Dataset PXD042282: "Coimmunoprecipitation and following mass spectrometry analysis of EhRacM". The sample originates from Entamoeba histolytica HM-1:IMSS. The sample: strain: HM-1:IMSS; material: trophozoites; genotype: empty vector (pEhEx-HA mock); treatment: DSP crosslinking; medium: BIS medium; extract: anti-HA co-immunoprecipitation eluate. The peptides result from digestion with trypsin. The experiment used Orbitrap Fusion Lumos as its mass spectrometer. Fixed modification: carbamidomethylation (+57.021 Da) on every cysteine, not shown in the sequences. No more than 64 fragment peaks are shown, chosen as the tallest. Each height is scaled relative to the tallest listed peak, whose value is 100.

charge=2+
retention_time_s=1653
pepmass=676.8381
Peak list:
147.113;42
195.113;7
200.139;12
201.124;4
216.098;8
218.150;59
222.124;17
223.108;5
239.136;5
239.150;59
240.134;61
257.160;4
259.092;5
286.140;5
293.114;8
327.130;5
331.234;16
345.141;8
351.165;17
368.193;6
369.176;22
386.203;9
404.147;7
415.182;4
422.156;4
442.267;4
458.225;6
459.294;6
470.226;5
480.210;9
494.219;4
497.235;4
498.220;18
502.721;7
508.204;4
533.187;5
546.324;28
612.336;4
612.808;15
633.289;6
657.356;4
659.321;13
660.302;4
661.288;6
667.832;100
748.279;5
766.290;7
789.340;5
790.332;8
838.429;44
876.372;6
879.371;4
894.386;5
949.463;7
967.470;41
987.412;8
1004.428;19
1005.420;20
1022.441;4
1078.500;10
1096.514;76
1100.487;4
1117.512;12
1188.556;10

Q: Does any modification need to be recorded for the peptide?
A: No, none to report.

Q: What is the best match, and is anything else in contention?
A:
1. QKEEYESQIAK, 99%

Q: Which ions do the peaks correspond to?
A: [(147.113, "y(1)"), (218.150, "y(2)"), (331.234, "y(3)"), (459.294, "y(4)"), (546.324, "y(5)"), (838.429, "y(7)"), (967.470, "y(8)"), (1096.514, "y(9)"), (612.808, "y(10)++"), (257.160, "b(2)"), (386.203, "b(3)"), (894.386, "b(7)"), (1022.441, "b(8)"), (200.139, "y(2)-H2O"), (201.124, "y(2)-NH3"), (442.267, "y(4)-NH3"), (657.356, "y(6)-H2O"), (949.463, "y(8)-H2O"), (1078.500, "y(9)-H2O"), (239.150, "b(2)-H2O"), (240.134, "b(2)-NH3"), (368.193, "b(3)-H2O"), (369.176, "b(3)-NH3"), (497.235, "b(4)-H2O"), (498.220, "b(4)-NH3"), (660.302, "b(5)-H2O"), (661.288, "b(5)-NH3"), (789.340, "b(6)-H2O"), (790.332, "b(6)-NH3"), (876.372, "b(7)-H2O"), (1004.428, "b(8)-H2O"), (1005.420, "b(8)-NH3"), (502.721, "b(8)-H2O++"), (1117.512, "b(9)-H2O"), (1188.556, "b(10)-H2O"), (667.832, "parent-H2O++"), (216.098, "internal-SQ"), (259.092, "internal-EE"), (293.114, "internal-EY"), (327.130, "internal-ESQ-H2O"), (345.141, "internal-ESQ"), (404.147, "internal-EEY-H2O"), (422.156, "internal-EEY"), (458.225, "internal-ESQI"), (508.204, "internal-YESQ")]

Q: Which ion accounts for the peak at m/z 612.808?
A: What appears at m/z 612.808 is y(10)++, namely the last 10 residues (KEEYESQIAK), charge 2+.

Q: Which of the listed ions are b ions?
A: b2, b3, b7 and b8.